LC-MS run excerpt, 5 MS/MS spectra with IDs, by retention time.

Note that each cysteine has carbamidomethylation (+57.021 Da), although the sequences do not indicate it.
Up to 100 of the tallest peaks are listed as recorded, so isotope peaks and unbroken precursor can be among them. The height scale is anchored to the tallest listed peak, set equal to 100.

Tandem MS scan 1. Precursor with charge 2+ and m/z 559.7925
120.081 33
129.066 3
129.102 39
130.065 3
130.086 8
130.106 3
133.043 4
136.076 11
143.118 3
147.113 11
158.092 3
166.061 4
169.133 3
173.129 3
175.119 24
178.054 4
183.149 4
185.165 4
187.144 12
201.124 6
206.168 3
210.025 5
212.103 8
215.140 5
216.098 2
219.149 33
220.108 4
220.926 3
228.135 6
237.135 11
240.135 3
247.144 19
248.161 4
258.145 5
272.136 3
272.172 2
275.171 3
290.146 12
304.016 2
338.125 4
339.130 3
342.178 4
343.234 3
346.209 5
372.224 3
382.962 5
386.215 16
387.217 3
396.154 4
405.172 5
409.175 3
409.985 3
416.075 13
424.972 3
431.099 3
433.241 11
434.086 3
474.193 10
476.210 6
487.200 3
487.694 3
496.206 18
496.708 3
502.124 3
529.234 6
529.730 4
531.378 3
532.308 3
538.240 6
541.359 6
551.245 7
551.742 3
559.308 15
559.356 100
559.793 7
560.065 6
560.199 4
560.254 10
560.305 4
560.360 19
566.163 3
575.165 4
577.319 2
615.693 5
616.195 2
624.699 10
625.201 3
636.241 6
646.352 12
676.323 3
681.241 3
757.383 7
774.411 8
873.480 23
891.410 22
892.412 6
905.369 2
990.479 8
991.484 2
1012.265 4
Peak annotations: 175.12 is y1 | 891.41 is y6 | 990.48 is y7 | 559.79 is parent(2+) | 892.41 is y6 M+1 | 676.32 is y4 | 158.09 is y1-NH3 | 991.48 is y7 M+1
Candidate sequences:
1. KVSQWWER (confidence 0.90)
Source protein: Very-long-chain (3R)-3-hydroxyacyl-CoA dehydratase 3 (HACD3, Q9P035)
Observed mass: 1117.570 Da
Residues the ladder does not order: S3-Q4, W5-E7

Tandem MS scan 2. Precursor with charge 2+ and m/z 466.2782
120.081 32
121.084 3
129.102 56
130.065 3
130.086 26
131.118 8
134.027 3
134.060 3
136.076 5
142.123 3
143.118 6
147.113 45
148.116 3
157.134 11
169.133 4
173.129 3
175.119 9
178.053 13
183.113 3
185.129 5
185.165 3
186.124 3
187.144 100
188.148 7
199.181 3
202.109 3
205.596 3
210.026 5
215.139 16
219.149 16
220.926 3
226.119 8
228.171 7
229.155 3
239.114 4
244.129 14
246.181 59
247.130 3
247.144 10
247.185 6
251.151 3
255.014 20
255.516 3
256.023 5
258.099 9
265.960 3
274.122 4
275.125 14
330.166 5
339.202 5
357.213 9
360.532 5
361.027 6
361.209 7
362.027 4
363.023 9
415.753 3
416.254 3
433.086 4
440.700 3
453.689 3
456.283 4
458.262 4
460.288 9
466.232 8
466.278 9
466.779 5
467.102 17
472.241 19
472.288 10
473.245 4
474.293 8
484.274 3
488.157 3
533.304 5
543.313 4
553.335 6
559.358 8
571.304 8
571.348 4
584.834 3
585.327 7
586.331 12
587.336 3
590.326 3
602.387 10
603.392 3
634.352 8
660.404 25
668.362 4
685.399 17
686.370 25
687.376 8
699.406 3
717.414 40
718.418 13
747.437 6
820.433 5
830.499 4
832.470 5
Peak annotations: 246.18 is y2 | 129.10 is y1-H2O | 147.11 is y1 | 130.09 is y1-NH3 | 686.37 is b6 | 602.39 is y5 | 357.21 is y6-H2O(2+) | 466.28 is parent(2+) | 474.29 is y4 | 687.38 is b6 M+1 | 228.17 is y2-H2O | 247.19 is y2 M+1 | 330.17 is b3 | 832.47 is y7 | 466.78 is parent(2+) M+1 | 668.36 is b6-H2O | 456.28 is y4-H2O | 458.26 is b4 | 229.16 is y2-NH3 | 183.11 is b2-H2O | 603.39 is y5 M+1 | 173.13 is a2 | 148.12 is y1 M+1
Candidate sequences:
1. VTEKEVVK (confidence 0.99)
Source protein: Periplakin (PPL, O60437)
Observed mass: 930.542 Da
Residues the ladder does not order: T2-E3, E5-V6
Looks chimeric with: LCTVATLR (2+, m/z 467.26): 175.12 is y1 | 274.12 is b2 | 460.29 is y4 | 559.36 is y5 | 660.40 is y6 | 820.43 is y7

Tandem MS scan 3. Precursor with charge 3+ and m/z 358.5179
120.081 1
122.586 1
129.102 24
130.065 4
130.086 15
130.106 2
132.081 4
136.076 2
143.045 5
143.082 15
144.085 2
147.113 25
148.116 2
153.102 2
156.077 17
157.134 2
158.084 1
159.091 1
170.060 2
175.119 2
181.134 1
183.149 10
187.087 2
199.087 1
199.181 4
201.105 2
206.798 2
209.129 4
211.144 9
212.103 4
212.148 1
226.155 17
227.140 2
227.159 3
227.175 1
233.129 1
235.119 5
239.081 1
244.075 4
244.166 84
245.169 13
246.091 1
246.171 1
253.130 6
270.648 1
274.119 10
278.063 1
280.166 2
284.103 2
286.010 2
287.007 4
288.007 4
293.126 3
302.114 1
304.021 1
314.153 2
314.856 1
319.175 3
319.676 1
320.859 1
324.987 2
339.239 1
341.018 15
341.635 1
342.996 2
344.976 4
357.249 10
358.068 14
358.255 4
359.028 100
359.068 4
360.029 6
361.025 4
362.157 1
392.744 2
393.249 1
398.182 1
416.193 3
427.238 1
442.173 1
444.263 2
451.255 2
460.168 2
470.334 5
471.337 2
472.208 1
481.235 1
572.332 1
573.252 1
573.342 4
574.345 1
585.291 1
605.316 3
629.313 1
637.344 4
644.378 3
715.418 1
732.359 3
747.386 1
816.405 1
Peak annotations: 183.15 is a2 | 211.14 is b2 | 732.36 is y5 | 175.12 is y1 | 120.08 is imm(F) | 585.29 is y4 | 212.15 is b2 M+1 | 472.21 is y3
Candidate sequences:
1. LPMFLHCR (confidence 0.90)
Source protein: Deoxyribonuclease TATDN1 (TATDN1, Q6P1N9)
Observed mass: 1072.532 Da
Residues the ladder does not order: L1-P2, H6-C7

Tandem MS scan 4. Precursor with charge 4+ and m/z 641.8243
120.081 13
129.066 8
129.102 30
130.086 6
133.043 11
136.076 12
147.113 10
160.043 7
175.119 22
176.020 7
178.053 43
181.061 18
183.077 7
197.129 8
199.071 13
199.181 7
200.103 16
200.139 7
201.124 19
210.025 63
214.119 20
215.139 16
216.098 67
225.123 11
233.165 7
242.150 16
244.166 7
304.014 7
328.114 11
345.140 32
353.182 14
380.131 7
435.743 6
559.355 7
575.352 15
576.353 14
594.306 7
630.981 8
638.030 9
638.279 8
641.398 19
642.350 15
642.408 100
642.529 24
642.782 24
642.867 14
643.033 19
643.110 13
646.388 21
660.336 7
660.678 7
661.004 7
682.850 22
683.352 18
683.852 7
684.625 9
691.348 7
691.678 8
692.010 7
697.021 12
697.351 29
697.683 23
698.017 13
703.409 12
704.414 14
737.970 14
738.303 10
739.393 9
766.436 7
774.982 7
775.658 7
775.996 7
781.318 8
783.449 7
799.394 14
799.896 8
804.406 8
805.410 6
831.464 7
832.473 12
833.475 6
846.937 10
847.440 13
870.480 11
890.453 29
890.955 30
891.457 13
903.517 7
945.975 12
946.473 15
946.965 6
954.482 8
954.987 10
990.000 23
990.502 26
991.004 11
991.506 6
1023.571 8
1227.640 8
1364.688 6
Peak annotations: 216.10 is b2 | 345.14 is b3 | 890.96 is y16(2+) M+1 | 890.45 is y16(2+) | 990.50 is y18(2+) M+1 | 990.00 is y18(2+) | 175.12 is y1 | 682.85 is y12(2+) | 646.39 is y6 | 683.35 is y12(2+) M+1 | 946.47 is y17-NH3(2+) M+1 | 891.46 is y16(2+) M+2 | 847.44 is y15(2+) M+1 | 199.07 is b2-NH3 | 945.98 is y17-NH3(2+) | 870.48 is y8 | 991.00 is y18(2+) M+2 | 328.11 is b3-NH3 | 954.99 is y17(2+) M+1 | 846.94 is y15(2+) | 739.39 is y13(2+) | 954.48 is y17(2+) | 1227.64 is y11 | 683.85 is y12(2+) M+2 | 783.45 is y7 | 559.36 is y5 | 660.34 is y18(3+) | 435.74 is y8(2+) | 1364.69 is y12 | 991.51 is y18(2+) M+3
Candidate sequences:
1. SQELQAQSSQIHDLESHSTVLAR (confidence 0.99)
Source protein: Centrosome-associated protein CEP250 (CEP250, Q9BV73)
Observed mass: 2563.268 Da
Residues the ladder does not order: S1-Q2, L4-Q5, S9-Q10, D13-E15, T19-A22

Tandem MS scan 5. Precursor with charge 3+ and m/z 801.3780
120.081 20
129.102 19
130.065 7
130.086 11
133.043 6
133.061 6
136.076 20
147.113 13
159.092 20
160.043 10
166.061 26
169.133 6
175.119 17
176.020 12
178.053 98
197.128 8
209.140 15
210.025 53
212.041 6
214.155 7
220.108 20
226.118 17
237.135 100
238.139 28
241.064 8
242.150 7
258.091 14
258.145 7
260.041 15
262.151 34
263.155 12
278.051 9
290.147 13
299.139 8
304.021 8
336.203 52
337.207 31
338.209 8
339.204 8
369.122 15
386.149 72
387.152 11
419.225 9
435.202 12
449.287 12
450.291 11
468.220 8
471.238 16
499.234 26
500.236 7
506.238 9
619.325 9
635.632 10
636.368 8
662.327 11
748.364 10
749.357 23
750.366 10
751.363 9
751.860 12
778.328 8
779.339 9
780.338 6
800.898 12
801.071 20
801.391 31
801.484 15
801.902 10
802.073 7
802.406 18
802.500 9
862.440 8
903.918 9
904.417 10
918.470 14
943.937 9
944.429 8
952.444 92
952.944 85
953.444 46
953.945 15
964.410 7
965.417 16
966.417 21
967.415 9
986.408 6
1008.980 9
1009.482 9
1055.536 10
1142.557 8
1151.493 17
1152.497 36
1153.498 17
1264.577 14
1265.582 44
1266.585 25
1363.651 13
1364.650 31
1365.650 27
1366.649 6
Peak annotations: 952.44 is y18(2+) | 952.94 is y18(2+) M+1 | 386.15 is b3 | 953.44 is y18(2+) M+2 | 499.23 is b4 | 136.08 is imm(Y) | 129.10 is y1-H2O | 471.24 is a4 | 953.95 is y18(2+) M+3 | 369.12 is b3-NH3 | 258.09 is b2 | 918.47 is y8 | 147.11 is y1 | 435.20 is y3 | 387.15 is b3 M+1 | 130.09 is y1-NH3 | 904.42 is y17(2+) M+1 | 748.36 is y6 | 1055.54 is y9 | 903.92 is y17(2+) | 943.94 is y18-NH3(2+) | 1009.48 is y19(2+) M+1 | 506.24 is y4 | 1008.98 is y19(2+) | 619.33 is y5 | 468.22 is int(PGGGAQ) | 1142.56 is y10 | 339.20 is int(PQL) | 258.15 is y2-NH3 | 500.24 is b4 M+1 | 133.04 is a1
Candidate sequences:
1. CPQLPGGGAQMYSHGIELACQK (confidence 0.99)
Source protein: Hsp90 co-chaperone Cdc37-like 1 (CDC37L1, Q7L3B6)
Observed mass: 2401.112 Da
Residues the ladder does not order: C1-P2, G6-Y12, G15-I16, C20-Q21
Looks chimeric with: VHVLWWNESADSR (2+, m/z 799.89): 175.12 is y1 | 237.14 is b2 | 262.15 is y2 | 336.20 is b3 | 449.29 is b4 | 778.33 is y7 | 964.41 is y8

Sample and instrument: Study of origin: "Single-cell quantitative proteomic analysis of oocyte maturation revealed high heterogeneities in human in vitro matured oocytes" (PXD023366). Biological source: Homo sapiens. Single oocytes lysed in RapiGest, reduced with DTT, alkylated with iodoacetamide, digested with trypsin, desalted on StageTips; label-free LC-MS/MS on a Q Exactive HF. Experimental condition: material: oocyte (single cell); time: germinal vesicle stage; treatment: none (immature). For digestion, trypsin was used. The fragmentation method was HCD, and the measurements were made on Q Exactive HF.